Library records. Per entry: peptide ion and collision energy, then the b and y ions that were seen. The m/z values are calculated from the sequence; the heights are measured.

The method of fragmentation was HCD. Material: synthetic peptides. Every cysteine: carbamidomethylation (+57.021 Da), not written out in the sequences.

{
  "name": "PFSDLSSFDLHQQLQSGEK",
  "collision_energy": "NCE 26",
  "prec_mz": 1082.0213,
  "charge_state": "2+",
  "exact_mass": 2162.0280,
  "productMz": [420.209, 447.187, 548.267, 858.931, 917.469, 959.961, 996.431, 1008.969, 1054.528, 1167.612],
  "relInt": [50.0, 50.0, 50.0, 50.0, 50.0, 100.0, 100.0, 50.0, 100.0, 50.0],
  "annotation": ["y4", "b4", "y5", "y15 2+", "y8", "y17 2+", "b9", "b18 2+", "y9", "y10"]
}

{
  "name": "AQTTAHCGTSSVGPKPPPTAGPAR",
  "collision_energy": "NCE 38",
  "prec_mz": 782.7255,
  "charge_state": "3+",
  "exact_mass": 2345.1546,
  "productMz": [175.119, 200.103, 301.151, 335.188, 383.714, 400.230, 432.240, 471.267, 572.315, 573.325, 669.368, 766.421, 770.325, 788.926, 863.473, 868.941, 928.394, 937.471, 972.989, 991.568, 1015.426, 1088.621, 1145.643, 1244.711, 1258.548, 1331.743, 1418.775, 1736.875],
  "relInt": [5.0, 16.0, 4.0, 10.0, 35.0, 6.0, 19.0, 7.0, 5.0, 3.0, 24.0, 45.0, 6.0, 3.0, 100.0, 6.0, 3.0, 7.0, 2.0, 4.0, 2.0, 8.0, 16.0, 3.0, 3.0, 3.0, 3.0, 2.0],
  "annotation": ["y1", "b2", "b3", "y7 2+", "y8 2+", "y4", "y9 2+", "y5", "y6", "y12 2+", "y7", "y8", "b7", "y17 2+", "y9", "y18 2+", "b9", "y19 2+", "y20 2+", "y10", "b10", "y11", "y12", "y13", "b13", "y14", "y15", "y18"]
}

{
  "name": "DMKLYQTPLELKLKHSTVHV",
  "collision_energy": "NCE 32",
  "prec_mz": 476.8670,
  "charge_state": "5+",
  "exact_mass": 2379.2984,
  "productMz": [118.086, 247.075, 255.145, 271.650, 340.180, 350.214, 354.214, 375.170, 387.908, 390.191, 404.227, 440.715, 455.261, 460.769, 468.617, 488.254, 500.968, 524.817, 534.651, 542.293, 577.337, 581.359, 645.880, 651.317, 679.352, 702.422, 750.948, 779.376, 801.472, 807.447, 920.531, 1048.626],
  "relInt": [25.0, 9.0, 58.0, 2.0, 44.0, 1.0, 8.0, 11.0, 12.0, 5.0, 6.0, 3.0, 7.0, 9.0, 9.0, 36.0, 100.0, 14.0, 21.0, 23.0, 4.0, 23.0, 26.0, 16.0, 16.0, 26.0, 14.0, 5.0, 2.0, 6.0, 5.0, 2.0],
  "annotation": ["y1", "b2", "y2", "y5 2+", "y6 2+", "y9 3+", "y3", "b3", "y10 3+", "b6 2+", "y7 2+", "b7 2+", "y4", "y8 2+", "y12 3+", "b4", "y13 3+", "y9 2+", "y14 3+", "y5", "y15 3+", "y10 2+", "y11 2+", "b5", "y6", "y12 2+", "y13 2+", "b6", "y14 2+", "y7", "y8", "y9"]
}

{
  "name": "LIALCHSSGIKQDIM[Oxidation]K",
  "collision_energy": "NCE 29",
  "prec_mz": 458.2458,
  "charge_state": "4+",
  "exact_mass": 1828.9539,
  "productMz": [147.113, 227.175, 294.148, 298.213, 389.710, 407.232, 420.552, 473.895, 475.250, 511.590, 518.279, 522.259, 535.269, 561.795, 572.964, 630.324, 650.318, 710.340, 766.882, 778.413, 802.400, 939.472, 1035.550, 1122.582],
  "relInt": [13.0, 24.0, 6.0, 5.0, 9.0, 9.0, 3.0, 22.0, 2.0, 32.0, 4.0, 6.0, 100.0, 10.0, 19.0, 31.0, 11.0, 51.0, 11.0, 8.0, 12.0, 3.0, 3.0, 4.0],
  "annotation": ["y1", "b2", "y2", "b3", "y6 2+", "y3", "y11 3+", "y12 3+", "b13 3+", "y13 3+", "y9 2+", "y4", "y14 3+", "y10 2+", "y15 3+", "y11 2+", "y5", "y12 2+", "y13 2+", "y6", "y14 2+", "b9", "y9", "y10"]
}

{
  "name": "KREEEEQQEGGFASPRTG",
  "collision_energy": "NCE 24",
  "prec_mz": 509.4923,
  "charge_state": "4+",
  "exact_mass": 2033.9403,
  "productMz": [215.624, 259.140, 294.659, 368.193, 396.183, 415.190, 430.241, 434.197, 465.220, 483.220, 506.899, 517.273, 529.249, 535.909, 588.310, 593.770, 622.281, 650.792, 724.326, 735.378, 759.845, 792.400, 803.361, 849.421],
  "relInt": [14.0, 13.0, 7.0, 4.0, 4.0, 7.0, 64.0, 4.0, 4.0, 1.0, 4.0, 55.0, 13.0, 10.0, 40.0, 9.0, 12.0, 100.0, 82.0, 3.0, 42.0, 2.0, 3.0, 3.0],
  "annotation": ["y4 2+", "y5 2+", "y6 2+", "y7 2+", "b9 3+", "b10 3+", "y4", "b11 3+", "b7 2+", "b12 3+", "b13 3+", "y5", "b8 2+", "b14 3+", "y6", "b9 2+", "b10 2+", "b11 2+", "b12 2+", "y7", "b13 2+", "y8", "b14 2+", "y9"]
}

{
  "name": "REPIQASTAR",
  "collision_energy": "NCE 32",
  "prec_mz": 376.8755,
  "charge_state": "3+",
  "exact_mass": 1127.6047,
  "productMz": [175.119, 246.156, 248.648, 286.151, 312.677, 347.204, 383.204, 434.236, 496.288, 505.273, 624.346, 633.331, 695.383],
  "relInt": [56.0, 16.0, 3.0, 94.0, 2.0, 26.0, 78.0, 64.0, 96.0, 100.0, 19.0, 22.0, 2.0],
  "annotation": ["y1", "y2", "b4 2+", "b2", "b5 2+", "y3", "b3", "y4", "b4", "y5", "b5", "y6", "b6"]
}